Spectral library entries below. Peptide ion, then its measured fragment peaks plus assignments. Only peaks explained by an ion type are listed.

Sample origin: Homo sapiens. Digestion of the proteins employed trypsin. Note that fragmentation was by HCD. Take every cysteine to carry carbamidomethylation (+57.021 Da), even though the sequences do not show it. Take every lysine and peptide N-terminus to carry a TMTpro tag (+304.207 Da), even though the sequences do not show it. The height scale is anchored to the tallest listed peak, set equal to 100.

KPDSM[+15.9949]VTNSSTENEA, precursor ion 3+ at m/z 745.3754
201.087	46 = y2-H2O
369.263	21 = b1^2
475.305	55 = b3^2
509.813	15 = b4-H2O^2
518.818	18 = b4^2
592.336	100 = b5^2
641.871	63 = b6^2
692.395	38 = b7^2
737.515	23 = b1
749.417	36 = b8^2
792.931	21 = b9^2
836.457	19 = b10^2
877.964	16 = b11-H2O^2
Conf.: confident, 99%